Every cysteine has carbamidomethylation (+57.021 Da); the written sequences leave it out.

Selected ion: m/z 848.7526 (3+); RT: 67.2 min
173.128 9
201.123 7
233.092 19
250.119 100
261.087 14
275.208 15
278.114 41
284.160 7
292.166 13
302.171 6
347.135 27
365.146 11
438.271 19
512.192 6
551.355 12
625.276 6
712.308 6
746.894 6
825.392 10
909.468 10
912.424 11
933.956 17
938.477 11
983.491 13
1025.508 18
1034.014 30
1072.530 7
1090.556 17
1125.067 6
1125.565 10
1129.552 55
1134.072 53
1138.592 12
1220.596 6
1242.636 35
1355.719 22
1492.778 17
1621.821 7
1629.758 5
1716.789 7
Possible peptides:
- NYSLTVNMEHLIGYNEDIYKK (0.99)
Molecular formula: C114H174N28O36S; Monoisotopic mass: 2543.2366 Da; Error: -0.3 ppm; Intensity explained: 87%; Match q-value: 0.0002; Neutral mass: 2543.236 Da
Peak assignments: 250.119 is a2 | 1129.552 is y9 | 1134.072 is y19^2+ | 278.114 is b2 | 1242.636 is y10 | 1034.014 is y17^2+ | 347.135 is b3-H2O | 1355.719 is y11 | 438.271 is y3 | 1025.508 is y17-NH3^2+ | 1090.556 is y18^2+ | 1492.778 is y12 | 933.956 is y15^2+ | 275.208 is y2 | 261.087 is b2-NH3 | 292.166 is YK internal | 983.491 is y16^2+ | 551.355 is y4 | 365.146 is b3 | 1125.565 is y19-NH3^2+ | 909.468 is y7 | 173.128 is SL-CO internal | 1072.530 is y8 | 1621.821 is y13 | 284.160 is SLT-H2O internal | 201.123 is SL internal | 746.894 is y12^2+ | 302.171 is SLT internal | 1125.067 is y19-H2O^2+ | 512.192 is NMEH internal

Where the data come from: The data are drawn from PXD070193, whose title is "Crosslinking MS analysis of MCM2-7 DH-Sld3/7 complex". Species of origin: Saccharomyces cerevisiae. Sample details: run type: fraction series; material: purified MCM2-7 double hexamer-Sld3/Sld7 protein complex; treatment: BS3 crosslinking; dose: 5 mM BS3; extract: tryptic peptides, size exclusion enriched crosslinked peptides; fraction: SEC fraction 10. Peptides were generated by digestion with trypsin. Mass spectrometer used: Orbitrap Fusion Lumos.